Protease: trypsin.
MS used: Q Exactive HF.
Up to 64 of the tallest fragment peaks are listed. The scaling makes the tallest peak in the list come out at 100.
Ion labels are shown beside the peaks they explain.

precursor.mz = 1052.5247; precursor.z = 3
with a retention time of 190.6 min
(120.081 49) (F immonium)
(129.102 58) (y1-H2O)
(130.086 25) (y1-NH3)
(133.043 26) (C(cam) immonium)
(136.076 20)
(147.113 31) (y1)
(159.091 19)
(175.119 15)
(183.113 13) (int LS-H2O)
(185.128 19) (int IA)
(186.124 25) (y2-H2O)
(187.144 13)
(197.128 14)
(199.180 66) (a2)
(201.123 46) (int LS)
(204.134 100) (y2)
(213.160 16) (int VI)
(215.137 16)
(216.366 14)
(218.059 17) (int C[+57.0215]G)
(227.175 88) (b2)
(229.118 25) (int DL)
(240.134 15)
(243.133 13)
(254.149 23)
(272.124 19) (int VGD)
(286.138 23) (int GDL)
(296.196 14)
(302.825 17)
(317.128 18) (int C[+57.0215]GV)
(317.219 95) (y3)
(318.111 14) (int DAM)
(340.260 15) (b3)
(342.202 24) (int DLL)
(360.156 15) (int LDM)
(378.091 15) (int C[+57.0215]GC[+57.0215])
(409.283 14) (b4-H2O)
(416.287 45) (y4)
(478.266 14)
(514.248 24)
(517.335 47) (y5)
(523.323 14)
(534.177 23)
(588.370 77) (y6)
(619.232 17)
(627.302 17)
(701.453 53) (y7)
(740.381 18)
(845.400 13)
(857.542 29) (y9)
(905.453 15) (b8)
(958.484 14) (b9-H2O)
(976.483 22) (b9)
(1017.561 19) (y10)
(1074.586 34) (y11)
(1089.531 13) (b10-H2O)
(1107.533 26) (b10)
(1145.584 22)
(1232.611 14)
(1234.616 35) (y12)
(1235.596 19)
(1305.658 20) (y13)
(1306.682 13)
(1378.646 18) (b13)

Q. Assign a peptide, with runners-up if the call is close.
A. LLLSTFDDAMVGDLLDMAC[+57.0215]GC[+57.0215]GVIATVLGK, high, 99%

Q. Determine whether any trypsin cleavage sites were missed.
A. None present.

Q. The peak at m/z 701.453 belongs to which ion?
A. Ion y7 is the peak at m/z 701.453: the last 7 residues (IATVLGK), charge 1+.

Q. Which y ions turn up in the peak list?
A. y1, y2, y3, y4, y5, y6, y7, y9, y10, y11, y12 and y13.

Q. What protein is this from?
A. Ribosomal RNA small subunit methyltransferase C (rsmC, B4EWW4, Proteus mirabilis), residues 187 to 216.